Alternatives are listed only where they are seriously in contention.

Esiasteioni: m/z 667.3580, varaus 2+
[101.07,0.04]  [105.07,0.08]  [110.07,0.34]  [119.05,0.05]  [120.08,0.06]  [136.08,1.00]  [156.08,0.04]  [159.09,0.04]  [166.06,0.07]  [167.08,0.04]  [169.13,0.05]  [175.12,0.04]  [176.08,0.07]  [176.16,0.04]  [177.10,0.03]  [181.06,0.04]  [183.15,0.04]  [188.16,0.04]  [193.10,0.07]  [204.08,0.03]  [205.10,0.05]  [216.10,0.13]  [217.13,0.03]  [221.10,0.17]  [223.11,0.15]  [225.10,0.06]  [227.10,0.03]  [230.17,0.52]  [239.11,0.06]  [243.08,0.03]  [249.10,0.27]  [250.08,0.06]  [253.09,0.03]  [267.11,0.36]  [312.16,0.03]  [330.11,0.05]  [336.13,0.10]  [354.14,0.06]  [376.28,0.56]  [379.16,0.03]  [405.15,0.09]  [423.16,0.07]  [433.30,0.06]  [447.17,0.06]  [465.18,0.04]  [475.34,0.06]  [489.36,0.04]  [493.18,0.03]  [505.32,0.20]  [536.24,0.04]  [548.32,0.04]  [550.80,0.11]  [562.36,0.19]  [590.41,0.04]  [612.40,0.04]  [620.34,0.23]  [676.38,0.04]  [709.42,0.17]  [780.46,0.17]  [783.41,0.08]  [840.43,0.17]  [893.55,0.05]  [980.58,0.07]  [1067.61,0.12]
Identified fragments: 376.28 -> y1+, 230.17 -> intact tag, 267.11 -> b2+, 110.07 -> immonium H, 249.10 -> b2-H2O+, 562.36 -> y2+, 709.42 -> y3+, 780.46 -> y4+, 1067.61 -> y7+, 336.13 -> b3-H2O+, 423.16 -> b4-H2O+, 980.58 -> y6+, 354.14 -> b3+, 120.08 -> immonium F, 239.11 -> a2+, 893.55 -> y5+, 159.09 -> immonium W, 536.24 -> b5-H2O+
Best hit: EHSSLAFWK(tmt) (99%)
Chemical formula: C60[13C]4H93N14[15N]O16
Mass error: -1.1 ppm
Explained intensity: 45%
From protein: Beta-2-glycoprotein 1 (APOH, P33703)
Location: 328-336
Species: Canis lupus
Measured neutral mass: 1332.701 Da

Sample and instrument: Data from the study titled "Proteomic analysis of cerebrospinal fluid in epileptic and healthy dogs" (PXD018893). Derived from Canis lupus familiaris. Sample conditions: material: cerebrospinal fluid. Digested with trypsin. Spectra from Q Exactive Plus.